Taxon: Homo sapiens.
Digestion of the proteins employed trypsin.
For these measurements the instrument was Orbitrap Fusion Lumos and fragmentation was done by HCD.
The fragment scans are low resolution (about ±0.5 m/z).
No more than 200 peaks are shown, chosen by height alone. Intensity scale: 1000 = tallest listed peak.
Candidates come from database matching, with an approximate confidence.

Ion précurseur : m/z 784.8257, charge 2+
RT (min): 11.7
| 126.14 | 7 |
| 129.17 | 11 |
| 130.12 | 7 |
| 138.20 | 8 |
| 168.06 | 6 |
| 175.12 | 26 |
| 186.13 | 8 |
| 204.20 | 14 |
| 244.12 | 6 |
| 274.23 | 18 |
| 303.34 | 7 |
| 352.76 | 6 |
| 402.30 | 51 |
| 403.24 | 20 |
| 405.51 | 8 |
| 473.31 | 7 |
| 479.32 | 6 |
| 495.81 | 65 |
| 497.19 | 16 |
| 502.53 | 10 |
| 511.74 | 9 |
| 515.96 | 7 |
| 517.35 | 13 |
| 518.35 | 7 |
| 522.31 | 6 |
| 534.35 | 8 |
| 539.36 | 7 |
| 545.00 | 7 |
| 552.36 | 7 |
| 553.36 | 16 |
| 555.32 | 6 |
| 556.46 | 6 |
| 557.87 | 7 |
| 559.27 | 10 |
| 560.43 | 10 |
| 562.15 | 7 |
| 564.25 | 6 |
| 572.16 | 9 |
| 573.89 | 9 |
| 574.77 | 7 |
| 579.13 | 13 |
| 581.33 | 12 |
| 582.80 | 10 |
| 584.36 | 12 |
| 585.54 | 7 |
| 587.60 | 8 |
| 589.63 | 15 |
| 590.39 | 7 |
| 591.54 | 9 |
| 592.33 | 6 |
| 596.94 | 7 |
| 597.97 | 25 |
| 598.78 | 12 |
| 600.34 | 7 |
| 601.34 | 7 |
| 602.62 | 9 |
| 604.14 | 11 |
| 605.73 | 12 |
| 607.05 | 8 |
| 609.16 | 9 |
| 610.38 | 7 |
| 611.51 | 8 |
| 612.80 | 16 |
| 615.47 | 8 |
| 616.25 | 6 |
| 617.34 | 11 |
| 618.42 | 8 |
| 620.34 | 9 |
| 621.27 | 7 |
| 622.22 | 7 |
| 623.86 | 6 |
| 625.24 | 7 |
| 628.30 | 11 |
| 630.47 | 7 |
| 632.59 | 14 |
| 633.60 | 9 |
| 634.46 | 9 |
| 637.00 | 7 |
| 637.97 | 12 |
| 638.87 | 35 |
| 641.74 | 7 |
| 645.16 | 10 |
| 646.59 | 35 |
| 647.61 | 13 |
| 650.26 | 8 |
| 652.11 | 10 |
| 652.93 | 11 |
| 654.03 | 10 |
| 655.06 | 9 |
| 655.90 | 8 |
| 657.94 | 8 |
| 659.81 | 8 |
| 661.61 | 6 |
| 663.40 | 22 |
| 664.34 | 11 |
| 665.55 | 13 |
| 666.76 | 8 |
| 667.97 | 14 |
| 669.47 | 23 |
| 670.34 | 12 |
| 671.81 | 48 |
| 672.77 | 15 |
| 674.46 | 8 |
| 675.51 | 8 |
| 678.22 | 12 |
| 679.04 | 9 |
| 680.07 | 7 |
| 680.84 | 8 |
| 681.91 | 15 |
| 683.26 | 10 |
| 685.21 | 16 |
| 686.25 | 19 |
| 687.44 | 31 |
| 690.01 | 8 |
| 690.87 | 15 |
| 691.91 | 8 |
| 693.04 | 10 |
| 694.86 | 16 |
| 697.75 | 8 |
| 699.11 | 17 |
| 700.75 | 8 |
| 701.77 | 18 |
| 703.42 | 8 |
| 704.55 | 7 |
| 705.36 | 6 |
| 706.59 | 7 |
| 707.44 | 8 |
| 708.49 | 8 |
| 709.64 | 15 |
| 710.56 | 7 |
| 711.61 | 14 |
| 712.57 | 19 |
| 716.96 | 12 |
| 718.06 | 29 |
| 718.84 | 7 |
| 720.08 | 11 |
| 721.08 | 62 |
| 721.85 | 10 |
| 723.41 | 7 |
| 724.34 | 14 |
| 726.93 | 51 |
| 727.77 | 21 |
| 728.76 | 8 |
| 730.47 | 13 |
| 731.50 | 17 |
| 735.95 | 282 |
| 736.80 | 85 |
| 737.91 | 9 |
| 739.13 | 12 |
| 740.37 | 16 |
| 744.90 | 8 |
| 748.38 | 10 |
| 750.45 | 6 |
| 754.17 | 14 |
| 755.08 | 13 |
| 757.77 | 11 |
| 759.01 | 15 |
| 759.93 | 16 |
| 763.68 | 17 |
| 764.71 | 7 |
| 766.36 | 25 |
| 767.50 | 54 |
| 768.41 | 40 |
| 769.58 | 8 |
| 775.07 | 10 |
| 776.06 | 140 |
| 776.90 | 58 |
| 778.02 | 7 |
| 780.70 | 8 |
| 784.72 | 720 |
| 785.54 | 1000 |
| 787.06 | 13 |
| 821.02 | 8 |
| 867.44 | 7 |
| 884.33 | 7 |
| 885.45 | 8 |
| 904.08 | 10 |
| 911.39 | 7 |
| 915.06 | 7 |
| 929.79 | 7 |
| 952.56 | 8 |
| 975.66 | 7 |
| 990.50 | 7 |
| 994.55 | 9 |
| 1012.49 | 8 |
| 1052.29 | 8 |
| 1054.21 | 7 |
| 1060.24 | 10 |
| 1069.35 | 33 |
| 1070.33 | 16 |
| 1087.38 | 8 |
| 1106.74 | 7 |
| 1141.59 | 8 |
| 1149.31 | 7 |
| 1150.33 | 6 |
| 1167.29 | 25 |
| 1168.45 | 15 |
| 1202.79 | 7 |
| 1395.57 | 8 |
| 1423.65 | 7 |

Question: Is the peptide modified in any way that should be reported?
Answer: No, there is none to report.

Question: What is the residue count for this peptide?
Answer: It contains 13 residues.

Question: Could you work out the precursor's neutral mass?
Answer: It comes to 1567.637 Da, via (m/z − 1.00728) × 2.

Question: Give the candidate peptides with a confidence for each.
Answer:
* KCCEDGMRENPMR	secure, 99%

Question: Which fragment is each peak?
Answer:
m/z 175.12: y1
m/z 495.81: y8 2+
m/z 517.35: y4
m/z 646.59: y5
m/z 647.61: y5 isotope
m/z 721.08: y12 2+
m/z 767.50: b7
m/z 776.06: precursor-H2O 2+